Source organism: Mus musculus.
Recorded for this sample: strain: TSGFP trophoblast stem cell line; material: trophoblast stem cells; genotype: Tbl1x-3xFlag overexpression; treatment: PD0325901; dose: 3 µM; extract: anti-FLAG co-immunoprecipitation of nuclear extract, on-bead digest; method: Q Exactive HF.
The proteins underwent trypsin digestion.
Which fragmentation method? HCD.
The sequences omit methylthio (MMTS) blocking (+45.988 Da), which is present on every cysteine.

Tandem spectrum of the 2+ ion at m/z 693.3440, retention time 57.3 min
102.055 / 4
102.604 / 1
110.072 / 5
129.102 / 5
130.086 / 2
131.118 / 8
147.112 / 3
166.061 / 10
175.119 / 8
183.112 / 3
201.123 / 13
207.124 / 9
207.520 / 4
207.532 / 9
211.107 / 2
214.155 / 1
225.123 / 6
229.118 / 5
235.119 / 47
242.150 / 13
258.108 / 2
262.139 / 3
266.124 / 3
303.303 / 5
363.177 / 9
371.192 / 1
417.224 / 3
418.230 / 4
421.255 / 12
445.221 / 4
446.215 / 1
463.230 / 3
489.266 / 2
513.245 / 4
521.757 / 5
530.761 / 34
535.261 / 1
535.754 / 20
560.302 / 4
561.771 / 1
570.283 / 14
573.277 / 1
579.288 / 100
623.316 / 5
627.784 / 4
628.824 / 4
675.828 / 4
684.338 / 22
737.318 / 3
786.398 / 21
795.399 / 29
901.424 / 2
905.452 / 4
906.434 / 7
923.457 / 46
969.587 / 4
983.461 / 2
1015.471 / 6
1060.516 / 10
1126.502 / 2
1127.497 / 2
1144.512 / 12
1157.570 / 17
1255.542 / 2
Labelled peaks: y1 175.119, y3 421.255, y5 623.316, y7 795.399, y8 923.457, y9 1060.516, y9++ 530.761, y10 1157.570, y10++ 579.288, y11++ 628.824, b2 229.118, b4 463.230, y8-H2O 905.452, y8-NH3 906.434, y9-H2O++ 521.757, y10-H2O++ 570.283, b2-H2O 211.107, b4-H2O 445.221, b5-H2O 573.277, a1 102.055, a2 201.123, prec-H2O++ 684.338, int. PH-CO 207.124, int. PH 235.119, int. HQ 266.124, int. PHQ 363.177, int. PHQTA 535.261, imm(H) 110.072
Top candidate: EVPHQTASDFVR
Match confidence: 0.99
Modifications: none
Calculated mass: 1384.6735 Da
Precursor mass error: -0.1 ppm
Explained intensity: 70%
Cleavages seen: 8 of 11
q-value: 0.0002
Protein: Inactive tyrosine-protein kinase PRAG1 (Prag1, Q571I4)
Position in protein: 1073-1084
Neutral mass: 1384.673 Da